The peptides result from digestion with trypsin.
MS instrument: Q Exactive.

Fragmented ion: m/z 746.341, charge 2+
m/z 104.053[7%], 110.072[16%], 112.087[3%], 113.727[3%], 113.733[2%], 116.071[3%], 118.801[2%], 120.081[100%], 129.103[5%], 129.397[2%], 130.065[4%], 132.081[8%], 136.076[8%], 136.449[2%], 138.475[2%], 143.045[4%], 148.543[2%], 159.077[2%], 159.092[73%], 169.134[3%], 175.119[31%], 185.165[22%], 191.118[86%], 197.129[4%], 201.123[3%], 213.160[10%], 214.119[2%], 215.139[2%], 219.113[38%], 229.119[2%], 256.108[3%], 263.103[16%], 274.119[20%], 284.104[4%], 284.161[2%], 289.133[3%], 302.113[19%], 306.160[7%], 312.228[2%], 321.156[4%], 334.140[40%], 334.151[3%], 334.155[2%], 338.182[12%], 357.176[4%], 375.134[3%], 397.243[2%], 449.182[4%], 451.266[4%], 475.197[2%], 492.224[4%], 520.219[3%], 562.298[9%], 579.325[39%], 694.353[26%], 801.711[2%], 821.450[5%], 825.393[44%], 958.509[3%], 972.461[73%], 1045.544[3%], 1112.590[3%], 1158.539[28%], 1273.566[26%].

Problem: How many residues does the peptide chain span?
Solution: Number of residues: 11.

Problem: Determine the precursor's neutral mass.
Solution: Computed: 1490.667 Da. Method: (m/z − 1.00728) × 2.

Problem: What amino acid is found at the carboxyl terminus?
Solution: Arginine, i.e. R.

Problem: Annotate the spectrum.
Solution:
175.119 → y_1 +R
338.182 → y_2 +Y
451.266 → y_3 +L
579.325 → y_4 +Q
694.353 → y_5 +D
825.393 → y_6 +M
972.461 → y_7 +F
1158.539 → y_8 +W
1273.566 → y_9 +D
219.113 → b_2 +AF
334.140 → b_3 +D
520.219 → b_4 +W
321.156 → y_2-NH3
562.298 → y_4-NH3
191.118 → a_2
492.224 → a_4
263.103 → internal FD
274.119 → internal DW-CO
302.113 → internal DW
306.160 → internal WF-CO
334.155 → internal WF
357.176 → internal DQL
375.134 → internal MDQ
449.182 → internal FDW
104.053 → M immonium
112.087 → R-NH3 immonium
120.081 → F immonium
136.076 → Y immonium
159.092 → W immonium

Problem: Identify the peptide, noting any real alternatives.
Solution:
1. AFDWFMDQLYR (confident)

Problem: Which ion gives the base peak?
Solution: m/z 120.081 is due to F immonium, that is, the immonium ion of phenylalanine.

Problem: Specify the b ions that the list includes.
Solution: b2, b3 and b4.

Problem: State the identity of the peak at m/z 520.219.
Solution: m/z 520.219 corresponds to b_4, i.e. the first 4 residues (AFDW), charge 1+.

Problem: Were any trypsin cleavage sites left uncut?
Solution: The peptide contains none.